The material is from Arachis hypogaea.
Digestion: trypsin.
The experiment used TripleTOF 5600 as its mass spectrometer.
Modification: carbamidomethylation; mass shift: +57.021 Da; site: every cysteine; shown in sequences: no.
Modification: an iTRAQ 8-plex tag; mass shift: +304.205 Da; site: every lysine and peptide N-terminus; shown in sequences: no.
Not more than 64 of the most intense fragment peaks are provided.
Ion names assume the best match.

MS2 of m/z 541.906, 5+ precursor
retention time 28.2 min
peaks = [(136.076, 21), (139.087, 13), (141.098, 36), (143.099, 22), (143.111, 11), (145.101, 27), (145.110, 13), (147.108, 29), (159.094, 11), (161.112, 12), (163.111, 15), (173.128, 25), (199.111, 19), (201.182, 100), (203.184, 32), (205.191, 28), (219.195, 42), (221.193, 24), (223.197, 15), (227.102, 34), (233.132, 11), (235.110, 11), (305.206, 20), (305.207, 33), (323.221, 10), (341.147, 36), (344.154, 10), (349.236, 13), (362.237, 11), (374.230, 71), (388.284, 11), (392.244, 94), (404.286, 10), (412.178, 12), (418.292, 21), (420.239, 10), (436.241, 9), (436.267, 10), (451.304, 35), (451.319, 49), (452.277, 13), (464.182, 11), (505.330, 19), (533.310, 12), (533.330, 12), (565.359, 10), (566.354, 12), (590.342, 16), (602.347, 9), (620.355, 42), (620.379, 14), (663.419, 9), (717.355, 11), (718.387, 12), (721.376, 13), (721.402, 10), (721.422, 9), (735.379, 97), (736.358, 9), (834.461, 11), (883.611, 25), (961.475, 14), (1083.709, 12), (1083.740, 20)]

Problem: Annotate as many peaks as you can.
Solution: 451.32: y1; 883.61: y2; 1083.74: y4; 392.24: b1; 505.33: b2; 620.36: b3; 735.38: b4; 961.48: b6; 602.35: b3-H2O; 341.15: internal-PEN

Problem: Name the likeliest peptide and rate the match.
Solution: SLDDPENASFLESIKK
Est. probability: 99%
Competing matches: nothing close

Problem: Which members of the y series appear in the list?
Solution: y1, y2 and y4.